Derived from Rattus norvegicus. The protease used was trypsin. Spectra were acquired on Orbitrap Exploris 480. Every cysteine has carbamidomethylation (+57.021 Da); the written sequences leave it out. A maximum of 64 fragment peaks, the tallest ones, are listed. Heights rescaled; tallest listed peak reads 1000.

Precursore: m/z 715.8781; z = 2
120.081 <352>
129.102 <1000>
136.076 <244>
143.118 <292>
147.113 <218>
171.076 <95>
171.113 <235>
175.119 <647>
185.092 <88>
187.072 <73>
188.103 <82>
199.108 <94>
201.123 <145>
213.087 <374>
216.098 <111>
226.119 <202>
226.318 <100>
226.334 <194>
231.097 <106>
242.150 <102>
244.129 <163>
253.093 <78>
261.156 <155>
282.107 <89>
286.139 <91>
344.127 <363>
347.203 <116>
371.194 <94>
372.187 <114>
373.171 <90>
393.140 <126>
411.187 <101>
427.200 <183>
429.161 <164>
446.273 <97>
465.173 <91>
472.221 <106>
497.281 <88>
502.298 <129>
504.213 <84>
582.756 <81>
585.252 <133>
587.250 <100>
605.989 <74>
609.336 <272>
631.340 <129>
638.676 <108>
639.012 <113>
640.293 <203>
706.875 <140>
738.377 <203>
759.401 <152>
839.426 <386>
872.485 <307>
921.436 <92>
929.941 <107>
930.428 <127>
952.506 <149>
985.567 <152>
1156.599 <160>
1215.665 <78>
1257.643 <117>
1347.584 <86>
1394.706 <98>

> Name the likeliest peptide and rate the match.
#1 QSTEILQELQNK (very strong, 99%)

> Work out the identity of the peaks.
129.10 (y1-H2O), 147.11 (y1), 188.10 (a2), 216.10 (b2), 244.13 (y2-NH3), 261.16 (y2), 371.19 (y6-H2O^2+), 372.19 (y3-NH3), 429.16 (b4-NH3), 502.30 (y4), 631.34 (y5), 706.88 (precursor-H2O^2+), 759.40 (y6), 872.49 (y7), 985.57 (y8), 1215.67 (y10)
Another precursor seems to contribute: VADPDHDHTGFLTEYVATR, 3+, precursor 715.34. Ions: 171.11 (b2), 175.12 (y1), 286.14 (b3), 347.20 (y3), 446.27 (y4), 609.34 (y5), 738.38 (y6), 839.43 (y7), 952.51 (y8), 1156.60 (y10), 1257.64 (y11), 1394.71 (y12)